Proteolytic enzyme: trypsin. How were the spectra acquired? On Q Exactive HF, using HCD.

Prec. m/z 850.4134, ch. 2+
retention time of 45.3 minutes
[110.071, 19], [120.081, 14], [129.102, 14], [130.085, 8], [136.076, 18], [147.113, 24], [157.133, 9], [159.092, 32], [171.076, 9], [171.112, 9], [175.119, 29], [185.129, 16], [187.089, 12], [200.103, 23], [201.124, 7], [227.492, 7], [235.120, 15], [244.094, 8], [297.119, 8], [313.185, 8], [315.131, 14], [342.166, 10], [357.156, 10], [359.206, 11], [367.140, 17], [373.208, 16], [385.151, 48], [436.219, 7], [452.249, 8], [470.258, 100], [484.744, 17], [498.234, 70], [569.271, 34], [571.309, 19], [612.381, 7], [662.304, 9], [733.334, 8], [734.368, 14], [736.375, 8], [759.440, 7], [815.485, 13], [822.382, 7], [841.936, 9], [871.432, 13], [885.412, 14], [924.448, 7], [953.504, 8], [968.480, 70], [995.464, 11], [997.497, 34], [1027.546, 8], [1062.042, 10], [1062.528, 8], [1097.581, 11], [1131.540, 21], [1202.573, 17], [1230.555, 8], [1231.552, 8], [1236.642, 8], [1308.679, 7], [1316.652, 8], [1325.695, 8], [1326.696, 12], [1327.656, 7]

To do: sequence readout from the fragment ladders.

Taking the precursor at m/z 850.4134 with its charge of 2+, we get a neutral mass of 1698.812 Da.

y series | from C-terminus | start H2O + H+ (19.018):
y1 147.113: +128.095 = K
y3 373.208: +226.095 = a gap, perhaps E + P
y4 470.258: +97.050 = P
y5 571.309: +101.051 = T
y6 734.368: +163.059 = Y
y7 871.432: +137.064 = H
y8 968.480: +97.048 = P
y9 1131.540: +163.060 = Y
y10 1202.573: +71.033 = A
Subtracting the last y ion from MH+: 497.25 = a stretch of undetermined residues

Series: b; read from: N-terminus; start: a proton (1.007):
b(n) 385.151: +384.144 = a stretch of undetermined residues
b(n) 498.234: +113.083 = L/I
b(n) 569.271: +71.037 = A
b(n) 1230.555: +661.284 = a stretch of undetermined residues

That gives [384.144 Da]LAYPHYTP[226.095 Da]K; these steps do not settle the rest. I and L are not distinguished.

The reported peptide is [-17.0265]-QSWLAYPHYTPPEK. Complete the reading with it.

The gap of 384.144 is [-17.0265]-QSW, calculated 384.143.
The gap of 226.095 is PE, calculated 226.095.
Its calculated mass is 1698.804 Da, and the precursor gives 1698.812.

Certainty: secure
Peak assignments: immonium H (110.07); y1-H2O (129.10); y1-NH3 (130.09); immonium Y (136.08); y1 (147.11); int(LA-CO) (157.13); immonium W (159.09); a2 (171.08); int(LA) (185.13); int(PH) (235.12); a3 (357.16); b3-H2O (367.14); y3 (373.21); b3 (385.15); y7²⁺ (436.22); y4-H2O (452.25); y4 (470.26); y8²⁺ (484.74); b4 (498.23); b5 (569.27); y5 (571.31); y6 (734.37); y7 (871.43); y8 (968.48); y9 (1131.54); y10 (1202.57); b10 (1230.56); b10 iso1 (1231.55)